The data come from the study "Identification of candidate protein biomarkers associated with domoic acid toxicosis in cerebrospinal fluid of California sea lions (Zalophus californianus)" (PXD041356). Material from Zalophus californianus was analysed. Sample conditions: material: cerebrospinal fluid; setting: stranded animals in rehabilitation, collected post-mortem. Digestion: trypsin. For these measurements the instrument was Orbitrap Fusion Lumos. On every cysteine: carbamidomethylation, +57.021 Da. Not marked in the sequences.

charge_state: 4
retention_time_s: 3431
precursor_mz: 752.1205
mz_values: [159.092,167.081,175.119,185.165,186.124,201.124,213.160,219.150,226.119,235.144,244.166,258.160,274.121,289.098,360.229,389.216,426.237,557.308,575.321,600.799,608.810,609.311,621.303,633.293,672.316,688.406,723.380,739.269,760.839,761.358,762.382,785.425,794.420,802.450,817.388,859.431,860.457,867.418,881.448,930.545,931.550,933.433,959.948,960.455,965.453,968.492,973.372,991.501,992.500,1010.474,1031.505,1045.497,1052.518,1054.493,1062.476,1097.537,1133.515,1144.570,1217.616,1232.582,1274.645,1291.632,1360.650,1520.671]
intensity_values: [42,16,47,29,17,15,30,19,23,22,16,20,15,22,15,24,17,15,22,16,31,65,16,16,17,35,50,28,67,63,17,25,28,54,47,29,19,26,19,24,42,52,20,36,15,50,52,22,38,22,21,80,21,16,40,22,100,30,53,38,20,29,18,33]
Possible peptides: {"KTFPTINPSTGEVICQVAEGDKEDVDR": 0.99}
PTMs: only the fixed ones
Elemental formula: C127H205N35O47S
Calculated monoisotopic mass: 3004.4448 Da
Mass error: +2.7 ppm
Backbone bonds with an ion: 15 of 26
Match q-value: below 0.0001
Stretches of unproven order: K1-T5, P8-S9, G11-V13, G20-K22, E23-D24, V25-D26
Fragment matches: y1 at 175.119, y3 at 389.216, y5 at 633.293, y8 at 933.433, y9 at 1062.476, y10 at 1133.515, y11 at 1232.582, y12 at 1360.650, y13 at 1520.671, y13(2+) at 760.839, y14(2+) at 817.388, y17(2+) at 959.948, y18(2+) at 1010.474, b5 at 575.321, b6 at 688.406, b7 at 802.450, y12-NH3(2+) at 672.316, b5-H2O at 557.308, b7-NH3 at 785.425, internal PTIN at 426.237, y17(2+) M+1 at 960.455